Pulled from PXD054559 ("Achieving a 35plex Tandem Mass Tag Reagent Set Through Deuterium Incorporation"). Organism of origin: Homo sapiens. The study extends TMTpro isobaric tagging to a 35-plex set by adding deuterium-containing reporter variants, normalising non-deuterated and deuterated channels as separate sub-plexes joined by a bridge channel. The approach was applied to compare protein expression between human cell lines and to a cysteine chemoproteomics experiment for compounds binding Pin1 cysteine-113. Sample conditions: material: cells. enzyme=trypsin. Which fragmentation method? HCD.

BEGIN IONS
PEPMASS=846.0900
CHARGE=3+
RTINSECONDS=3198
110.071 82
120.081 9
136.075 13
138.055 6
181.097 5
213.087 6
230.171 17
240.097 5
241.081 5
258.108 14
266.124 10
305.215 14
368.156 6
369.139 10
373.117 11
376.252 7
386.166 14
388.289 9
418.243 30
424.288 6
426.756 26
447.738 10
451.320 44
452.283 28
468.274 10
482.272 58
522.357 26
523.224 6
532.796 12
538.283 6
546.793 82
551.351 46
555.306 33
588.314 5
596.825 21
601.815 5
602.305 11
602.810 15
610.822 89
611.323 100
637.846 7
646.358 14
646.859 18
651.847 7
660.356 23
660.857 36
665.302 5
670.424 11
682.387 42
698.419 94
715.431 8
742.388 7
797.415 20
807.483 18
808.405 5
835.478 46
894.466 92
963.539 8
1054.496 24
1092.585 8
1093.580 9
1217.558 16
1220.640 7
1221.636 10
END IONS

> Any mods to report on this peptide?
Yes (a TMTpro tag on the N-terminus, carbamidomethylation on C10, carbamidomethylation on C13 and a TMTpro tag on K15).

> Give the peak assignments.
451.320 is y1 | 522.357 is y2 | 682.387 is y3 | 797.415 is y4 | 894.466 is y5 | 447.738 is y5++ | 1054.496 is y6 | 1217.558 is y7 | 452.283 is b1 | 551.351 is b2 | 698.419 is b3 | 835.478 is b4 | 418.243 is b4++ | 963.539 is b5 | 482.272 is b5++ | 1092.585 is b6 | 546.793 is b6++ | 1220.640 is b7 | 610.822 is b7++ | 660.356 is b8++ | 538.283 is b6-NH3++ | 601.815 is b7-H2O++ | 602.305 is b7-NH3++ | 651.847 is b8-NH3++ | 424.288 is a1 | 670.424 is a3 | 807.483 is a4 | 213.087 is int. PD | 240.097 is int. QE-H2O | 258.108 is int. QE | 266.124 is int. HQ | 368.156 is int. QEQ-H2O | 373.117 is int. C[Carbamidomethyl]PD | 386.166 is int. QEQ | 523.224 is int. HQEQ | 110.071 is H immonium | 120.081 is F immonium | 136.075 is Y immonium | 305.215 is cleaved tag | 602.810 is b7-NH3++ isotope | 611.323 is b7++ isotope | 660.857 is b8++ isotope | 1093.580 is b6 isotope | 1221.636 is b7 isotope

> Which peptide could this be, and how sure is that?
[TMTpro]-FVFHQEQVYC[Carbamidomethyl]PDC[Carbamidomethyl]AK[TMTpro] (almost certain)

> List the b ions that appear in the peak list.
b1, b2, b3, b4, b5, b6, b7 and b8.